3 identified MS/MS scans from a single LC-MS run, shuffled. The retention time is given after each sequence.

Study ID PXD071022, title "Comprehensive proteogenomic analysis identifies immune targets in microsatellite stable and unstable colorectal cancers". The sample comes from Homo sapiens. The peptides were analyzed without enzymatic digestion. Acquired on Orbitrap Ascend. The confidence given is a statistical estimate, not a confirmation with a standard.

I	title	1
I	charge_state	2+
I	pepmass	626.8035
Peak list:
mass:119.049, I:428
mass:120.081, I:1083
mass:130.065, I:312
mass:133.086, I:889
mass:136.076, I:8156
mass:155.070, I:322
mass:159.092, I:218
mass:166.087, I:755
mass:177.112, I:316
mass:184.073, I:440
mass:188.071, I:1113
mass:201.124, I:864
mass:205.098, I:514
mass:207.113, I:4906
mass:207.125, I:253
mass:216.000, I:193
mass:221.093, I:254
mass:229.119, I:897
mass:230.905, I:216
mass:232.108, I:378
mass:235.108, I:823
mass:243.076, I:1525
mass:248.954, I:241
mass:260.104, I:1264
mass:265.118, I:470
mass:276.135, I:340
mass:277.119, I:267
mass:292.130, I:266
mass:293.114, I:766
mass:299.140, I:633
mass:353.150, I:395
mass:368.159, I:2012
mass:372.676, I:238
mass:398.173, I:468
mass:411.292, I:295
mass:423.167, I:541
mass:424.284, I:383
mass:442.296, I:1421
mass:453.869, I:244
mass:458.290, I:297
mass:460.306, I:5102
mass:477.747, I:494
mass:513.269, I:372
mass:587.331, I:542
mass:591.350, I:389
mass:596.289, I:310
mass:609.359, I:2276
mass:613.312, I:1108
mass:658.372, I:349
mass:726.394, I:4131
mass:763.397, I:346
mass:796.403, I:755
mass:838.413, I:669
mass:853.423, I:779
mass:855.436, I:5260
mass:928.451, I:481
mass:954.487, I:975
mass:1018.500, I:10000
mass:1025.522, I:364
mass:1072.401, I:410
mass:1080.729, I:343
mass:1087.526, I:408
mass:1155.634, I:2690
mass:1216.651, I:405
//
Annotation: 166.087 (y1 +F) | 613.312 (y4 +RYQ) | 726.394 (y5 +I) | 855.436 (y6 +E) | 1018.500 (y7 +Y) | 235.108 (b2 +AY) | 398.173 (b3 +Y) | 796.403 (b6 +EIR) | 1087.526 (b8 +YQ) | 276.135 (y2-H2O) | 277.119 (y2-NH3) | 596.289 (y4-NH3) | 838.413 (y6-NH3) | 207.113 (a2) | 265.118 (int. YE-CO) | 292.130 (int. YQ) | 293.114 (int. YE) | 120.081 (imm. F) | 136.076 (imm. Y)
Call: AYYEIRYQF
Confidence: almost certain
Competing matches: none found
Eluted at 89.1 min

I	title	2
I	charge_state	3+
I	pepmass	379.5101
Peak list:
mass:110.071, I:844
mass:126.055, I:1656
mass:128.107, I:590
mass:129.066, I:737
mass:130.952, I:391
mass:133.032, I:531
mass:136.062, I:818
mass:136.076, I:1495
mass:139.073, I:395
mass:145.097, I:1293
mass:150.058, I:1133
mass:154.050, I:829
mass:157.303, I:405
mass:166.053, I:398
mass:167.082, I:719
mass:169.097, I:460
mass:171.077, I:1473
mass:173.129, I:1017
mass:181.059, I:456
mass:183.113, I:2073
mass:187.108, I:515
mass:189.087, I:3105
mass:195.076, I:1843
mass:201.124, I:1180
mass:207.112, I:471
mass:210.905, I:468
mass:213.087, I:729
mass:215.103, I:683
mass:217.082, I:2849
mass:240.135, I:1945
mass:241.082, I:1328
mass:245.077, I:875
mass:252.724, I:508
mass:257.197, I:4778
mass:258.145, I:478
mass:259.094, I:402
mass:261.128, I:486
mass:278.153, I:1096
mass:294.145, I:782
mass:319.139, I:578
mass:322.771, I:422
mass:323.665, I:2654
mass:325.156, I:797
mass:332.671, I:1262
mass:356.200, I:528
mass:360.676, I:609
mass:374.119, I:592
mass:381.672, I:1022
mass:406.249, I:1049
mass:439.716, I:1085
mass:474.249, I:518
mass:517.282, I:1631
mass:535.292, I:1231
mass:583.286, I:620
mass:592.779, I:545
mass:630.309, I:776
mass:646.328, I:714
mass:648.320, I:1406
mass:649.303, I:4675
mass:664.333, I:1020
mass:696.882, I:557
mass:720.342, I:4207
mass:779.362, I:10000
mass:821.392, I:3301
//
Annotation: 150.058 (y1 +M) | 278.153 (y2 +K) | 406.249 (y3 +K) | 535.292 (y4 +E) | 664.333 (y5 +E) | 332.671 (y5 2+) | 779.362 (y6 +D) | 439.716 (y7 2+ +V) | 259.094 (b2 +EE) | 261.128 (y2-NH3) | 517.282 (y4-H2O) | 646.328 (y5-H2O) | 323.665 (y5-H2O 2+) | 381.672 (y6-NH3 2+) | 241.082 (b2-H2O) | 374.119 (int. DEE)
Call: EEVDEEKKM
Confidence: almost certain
Competing matches: none found
Eluted at 19.5 min

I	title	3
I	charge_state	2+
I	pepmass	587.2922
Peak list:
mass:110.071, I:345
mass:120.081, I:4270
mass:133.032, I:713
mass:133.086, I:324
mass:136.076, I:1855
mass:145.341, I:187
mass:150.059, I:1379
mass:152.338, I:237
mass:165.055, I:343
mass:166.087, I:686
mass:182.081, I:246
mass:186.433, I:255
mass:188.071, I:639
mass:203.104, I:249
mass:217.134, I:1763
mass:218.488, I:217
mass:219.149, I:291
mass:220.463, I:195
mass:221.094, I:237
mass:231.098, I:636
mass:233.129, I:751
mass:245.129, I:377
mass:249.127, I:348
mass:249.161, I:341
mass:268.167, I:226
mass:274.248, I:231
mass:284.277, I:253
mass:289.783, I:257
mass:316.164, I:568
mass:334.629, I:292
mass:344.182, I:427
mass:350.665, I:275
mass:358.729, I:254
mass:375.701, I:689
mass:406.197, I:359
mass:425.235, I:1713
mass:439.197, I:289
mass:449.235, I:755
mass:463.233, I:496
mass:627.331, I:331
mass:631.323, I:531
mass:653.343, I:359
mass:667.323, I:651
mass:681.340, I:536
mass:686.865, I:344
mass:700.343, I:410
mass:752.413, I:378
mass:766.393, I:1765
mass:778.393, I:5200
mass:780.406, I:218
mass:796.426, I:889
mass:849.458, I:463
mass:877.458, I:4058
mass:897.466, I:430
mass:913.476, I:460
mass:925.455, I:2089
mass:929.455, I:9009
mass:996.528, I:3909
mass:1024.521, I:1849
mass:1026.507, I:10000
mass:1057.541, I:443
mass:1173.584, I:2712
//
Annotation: 150.059 (y1 +M) | 249.127 (y2 +V) | 667.323 (y5 +RDF) | 766.393 (y6 +V) | 929.455 (y7 +Y) | 1026.507 (y8 +P) | 245.129 (b2 +FP) | 778.393 (b6) | 925.455 (b7 +F) | 463.233 (b7 2+) | 1024.521 (b8 +V) | 217.134 (a2) | 897.466 (a7) | 996.528 (a8) | 1173.584 (prec) | 631.323 (int. PYVRD) | 120.081 (imm. F) | 136.076 (imm. Y)
Call: FPYVRDFVM
Confidence: almost certain
Competing matches: none found
Eluted at 103.9 min